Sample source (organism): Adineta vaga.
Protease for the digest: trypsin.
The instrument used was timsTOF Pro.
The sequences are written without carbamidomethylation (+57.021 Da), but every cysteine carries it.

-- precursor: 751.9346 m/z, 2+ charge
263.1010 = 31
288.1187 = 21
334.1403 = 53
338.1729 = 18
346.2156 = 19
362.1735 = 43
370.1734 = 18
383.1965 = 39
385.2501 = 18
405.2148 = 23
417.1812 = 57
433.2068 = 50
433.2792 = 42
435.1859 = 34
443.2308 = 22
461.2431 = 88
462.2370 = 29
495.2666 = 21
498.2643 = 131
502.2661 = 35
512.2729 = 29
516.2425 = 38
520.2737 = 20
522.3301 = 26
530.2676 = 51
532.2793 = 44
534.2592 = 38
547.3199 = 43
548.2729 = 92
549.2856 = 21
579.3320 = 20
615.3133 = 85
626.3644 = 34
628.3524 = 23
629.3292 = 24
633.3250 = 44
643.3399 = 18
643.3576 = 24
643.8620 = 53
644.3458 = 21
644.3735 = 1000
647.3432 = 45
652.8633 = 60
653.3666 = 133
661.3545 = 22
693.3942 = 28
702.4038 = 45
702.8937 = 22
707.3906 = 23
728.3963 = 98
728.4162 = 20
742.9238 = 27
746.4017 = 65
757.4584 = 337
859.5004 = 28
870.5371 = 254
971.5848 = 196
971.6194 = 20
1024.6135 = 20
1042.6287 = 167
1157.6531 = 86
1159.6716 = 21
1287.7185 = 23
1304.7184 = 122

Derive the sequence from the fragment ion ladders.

The 2+ precursor at m/z 751.9346 corresponds to a neutral mass of 1501.855 Da.

For the y series, read from the C-terminus and start from water plus a proton (19.018):
y 433.2792: +414.2614 = residues left unassigned
y 547.3199: +114.0407 = N
y 644.3735: +97.0536 = P
y 757.4584: +113.0849 = L/I
y 870.5371: +113.0787 = L/I
y 971.5848: +101.0477 = T
y 1042.6287: +71.0439 = A
y 1157.6531: +115.0244 = D
y 1304.7184: +147.0653 = F
From the final y ion to the whole peptide (MH+): 198.14 = tentatively V + V

Take a proton (1.007) as the start and read the b series from the N-terminus:
b 346.2156: +345.2083 = residues left unassigned
b 461.2431: +115.0275 = D
b 532.2793: +71.0362 = A
b 633.3250: +101.0457 = T
b 746.4017: +113.0767 = L/I
b 859.5004: +113.0987 = L/I

These singly charged ions give only part of the sequence: {198.14}FDATLLPN{414.2614}. Any L could be I.

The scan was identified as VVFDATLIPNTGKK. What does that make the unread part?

198.14: VV, 198.137 by calculation
414.2614: TGKK, 414.259 by calculation
Peptide mass: 1501.850 Da (calculated).

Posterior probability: 99%
What each peak is:
mz,ion
263.1010,int(FD)
288.1187,int(DAT)
334.1403,int(FDA)
346.2156,b3
362.1735,int(VFD)
370.1734,int(PNTG)
433.2068,int(VFDA)
433.2792,y4
435.1859,int(FDAT)
443.2308,b4-18
461.2431,b4
498.2643,int(PNTGK)
532.2793,b5
547.3199,y5
579.3320,y11^2
615.3133,b6-18
626.3644,y6-18
633.3250,b6
643.8620,y12-18^2
644.3458,y12-17^2
644.3735,y6
652.8633,y12^2
693.3942,y13-18^2
702.4038,y13^2
728.3963,b7-18
742.9238,prec-18^2
746.4017,b7
757.4584,y7
859.5004,b8
870.5371,y8
971.5848,y9
1024.6135,y10-18
1042.6287,y10
1157.6531,y11
1287.7185,y12-17
1304.7184,y12